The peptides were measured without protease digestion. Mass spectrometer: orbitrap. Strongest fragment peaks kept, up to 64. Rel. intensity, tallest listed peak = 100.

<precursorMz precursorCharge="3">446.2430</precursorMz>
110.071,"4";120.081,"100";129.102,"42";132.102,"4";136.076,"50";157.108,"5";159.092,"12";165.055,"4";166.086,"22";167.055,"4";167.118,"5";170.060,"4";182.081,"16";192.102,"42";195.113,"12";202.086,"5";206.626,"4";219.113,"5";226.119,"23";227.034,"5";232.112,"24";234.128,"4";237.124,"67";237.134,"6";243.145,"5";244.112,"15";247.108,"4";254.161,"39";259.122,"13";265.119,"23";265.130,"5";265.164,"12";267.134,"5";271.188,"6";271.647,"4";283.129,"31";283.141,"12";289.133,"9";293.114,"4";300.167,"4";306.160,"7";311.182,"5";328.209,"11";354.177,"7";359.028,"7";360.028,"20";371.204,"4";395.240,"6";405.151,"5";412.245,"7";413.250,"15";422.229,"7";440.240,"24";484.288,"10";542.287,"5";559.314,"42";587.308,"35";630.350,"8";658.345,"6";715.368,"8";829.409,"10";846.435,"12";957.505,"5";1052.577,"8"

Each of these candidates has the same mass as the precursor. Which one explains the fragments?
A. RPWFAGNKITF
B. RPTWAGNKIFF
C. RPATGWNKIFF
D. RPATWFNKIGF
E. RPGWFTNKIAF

Best fit: A

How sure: almost certain, 99%
Explained peaks: y1 = 166.086; y2 = 267.134; y9^2 = 542.287; b2 = 254.161; b3 = 440.240; b4 = 587.308; b5 = 658.345; b6 = 715.368; b7 = 829.409; b8 = 957.505; b2-17 = 237.134; b3-18 = 422.229; b9-18 = 1052.577; a3 = 412.245; a4 = 559.314; a5 = 630.350; internal-GNK = 300.167; internal-AGNK = 371.204; internal-GNKI = 413.250; immonium F = 120.081; immonium W = 159.092